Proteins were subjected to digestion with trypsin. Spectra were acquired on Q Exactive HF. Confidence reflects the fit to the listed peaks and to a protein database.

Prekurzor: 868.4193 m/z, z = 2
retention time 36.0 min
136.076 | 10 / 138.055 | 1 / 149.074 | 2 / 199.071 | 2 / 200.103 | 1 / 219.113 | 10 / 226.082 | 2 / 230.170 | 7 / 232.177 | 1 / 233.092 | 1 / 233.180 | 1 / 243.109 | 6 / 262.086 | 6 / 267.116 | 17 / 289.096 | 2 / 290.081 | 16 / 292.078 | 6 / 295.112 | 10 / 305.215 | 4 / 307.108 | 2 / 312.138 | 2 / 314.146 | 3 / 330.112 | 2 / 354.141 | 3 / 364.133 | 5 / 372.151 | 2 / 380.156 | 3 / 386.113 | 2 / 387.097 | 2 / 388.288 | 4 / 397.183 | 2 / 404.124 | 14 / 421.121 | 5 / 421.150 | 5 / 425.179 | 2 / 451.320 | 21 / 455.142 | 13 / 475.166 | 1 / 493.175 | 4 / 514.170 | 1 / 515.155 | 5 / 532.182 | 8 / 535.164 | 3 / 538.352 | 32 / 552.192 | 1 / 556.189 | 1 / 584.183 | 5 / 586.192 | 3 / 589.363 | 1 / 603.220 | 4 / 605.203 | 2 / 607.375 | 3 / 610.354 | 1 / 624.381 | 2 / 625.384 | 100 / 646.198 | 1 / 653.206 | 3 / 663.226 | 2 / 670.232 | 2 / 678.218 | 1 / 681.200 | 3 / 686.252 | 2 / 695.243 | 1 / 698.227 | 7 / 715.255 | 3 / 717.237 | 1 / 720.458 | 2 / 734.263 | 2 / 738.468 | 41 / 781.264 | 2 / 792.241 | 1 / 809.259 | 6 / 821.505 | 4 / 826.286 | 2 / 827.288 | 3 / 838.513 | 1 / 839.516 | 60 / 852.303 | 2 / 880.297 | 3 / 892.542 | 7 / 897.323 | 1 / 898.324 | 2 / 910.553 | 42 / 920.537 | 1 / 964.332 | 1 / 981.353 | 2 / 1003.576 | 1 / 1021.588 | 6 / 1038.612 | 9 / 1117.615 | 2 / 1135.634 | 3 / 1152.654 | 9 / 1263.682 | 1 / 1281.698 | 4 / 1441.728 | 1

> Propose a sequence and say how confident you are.
YMC[Carbamidomethyl]ENQATISSK[TMTpro] [99%]

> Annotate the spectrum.
- imm(Y), 136.076
- internal QA, 200.103
- internal NQ, 243.109
- internal C[Carbamidomethyl]E-CO, 262.086
- a2, 267.116
- internal C[Carbamidomethyl]E, 290.081
- internal MC[Carbamidomethyl], 292.078
- b2, 295.112
- intact tag, 305.215
- internal NQA, 314.146
- internal ENQ-H2O, 354.141
- internal ENQ, 372.151
- internal C[Carbamidomethyl]EN-H2O, 386.113
- internal C[Carbamidomethyl]EN, 404.124
- internal MC[Carbamidomethyl]E, 421.121
- y1, 451.320
- b3, 455.142
- internal C[Carbamidomethyl]ENQ, 532.182
- internal MC[Carbamidomethyl]EN, 535.164
- y2, 538.352
- a4, 556.189
- b4, 584.183
- y3-H2O, 607.375
- y3, 625.384
- a5, 670.232
- b5-NH3, 681.200
- b5, 698.227
- y4-H2O, 720.458
- y4, 738.468
- b6-NH3, 809.259
- y5-H2O, 821.505
- b6, 826.286
- y5, 839.516
- b7-NH3, 880.297
- y6-H2O, 892.542
- b7, 897.323
- y6, 910.553
- b8-NH3, 981.353
- y7-NH3, 1021.588
- y7, 1038.612
- y8-NH3, 1135.634
- y8, 1152.654
- y9-H2O, 1263.682
- y9, 1281.698
- y10, 1441.728

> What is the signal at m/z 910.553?
m/z 910.553 = y6; the last 6 residues (ATISSK), charge 1+.

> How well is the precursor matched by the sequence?
The expected m/z is 868.4193, making the error -0.1 ppm.

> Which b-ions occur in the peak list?
b2, b3, b4, b5, b6 and b7.

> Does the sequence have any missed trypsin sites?
Zero.